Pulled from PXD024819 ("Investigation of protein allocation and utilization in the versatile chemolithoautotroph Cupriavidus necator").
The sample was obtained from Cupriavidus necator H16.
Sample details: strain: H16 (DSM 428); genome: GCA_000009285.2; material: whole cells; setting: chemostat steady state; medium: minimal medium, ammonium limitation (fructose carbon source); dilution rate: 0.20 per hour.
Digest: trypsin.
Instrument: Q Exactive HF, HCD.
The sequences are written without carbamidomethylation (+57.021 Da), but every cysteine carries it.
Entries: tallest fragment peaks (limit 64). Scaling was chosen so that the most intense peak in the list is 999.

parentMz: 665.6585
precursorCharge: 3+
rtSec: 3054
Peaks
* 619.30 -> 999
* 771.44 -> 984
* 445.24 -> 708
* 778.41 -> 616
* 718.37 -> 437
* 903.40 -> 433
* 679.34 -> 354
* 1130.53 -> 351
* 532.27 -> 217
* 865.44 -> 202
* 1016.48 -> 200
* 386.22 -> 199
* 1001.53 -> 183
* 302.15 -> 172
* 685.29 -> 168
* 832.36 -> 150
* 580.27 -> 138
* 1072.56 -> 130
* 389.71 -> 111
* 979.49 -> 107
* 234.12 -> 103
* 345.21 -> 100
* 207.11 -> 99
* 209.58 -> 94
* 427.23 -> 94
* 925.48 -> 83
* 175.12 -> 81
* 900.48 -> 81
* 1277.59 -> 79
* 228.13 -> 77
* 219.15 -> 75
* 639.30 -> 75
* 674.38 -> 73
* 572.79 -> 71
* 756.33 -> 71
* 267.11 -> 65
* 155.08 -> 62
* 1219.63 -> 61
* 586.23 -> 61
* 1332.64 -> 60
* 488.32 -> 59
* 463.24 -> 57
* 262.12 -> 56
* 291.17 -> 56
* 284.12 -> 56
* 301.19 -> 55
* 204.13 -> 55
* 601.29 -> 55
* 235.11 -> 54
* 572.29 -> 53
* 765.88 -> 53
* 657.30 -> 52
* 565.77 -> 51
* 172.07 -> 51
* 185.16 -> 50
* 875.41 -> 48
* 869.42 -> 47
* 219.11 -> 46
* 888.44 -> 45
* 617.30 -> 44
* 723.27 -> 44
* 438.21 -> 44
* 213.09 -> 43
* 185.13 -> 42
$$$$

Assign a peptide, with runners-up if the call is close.
FDEHGVFALNFVSSPGSGK
Certainty: firm

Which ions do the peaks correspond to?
{"y2": 204.13, "y3": 291.17, "y5": 445.24, "y6": 532.27, "y7": 619.30, "y8": 718.37, "y9": 865.44, "y10": 979.49, "b5": 586.23, "b6": 685.29, "b7": 832.36, "b8": 903.40, "b9": 1016.48, "b10": 1130.53, "b10^2": 565.77, "b11": 1277.59, "b11^2": 639.30, "y5-18": 427.23, "y7-18": 601.29, "a2": 235.11, "a6": 657.30, "a8": 875.41, "int. PG": 155.08, "int. AL": 185.13, "int. FA": 219.11, "int. LN": 228.13, "int. NF-28": 234.12, "int. NF": 262.12, "int. EH": 267.11}

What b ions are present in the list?
b5, b6, b7, b8, b9, b10 and b11.

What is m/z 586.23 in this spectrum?
The ion at m/z 586.23 is b5, corresponding to the first 5 residues (FDEHG), charge 1+.

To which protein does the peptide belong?
Hydrogenase maturation factor HypB (hypB2, Q7WXM8), residues 101 to 119.

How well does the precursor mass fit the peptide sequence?
The error is +0.1 ppm relative to the theoretical m/z of 665.6584.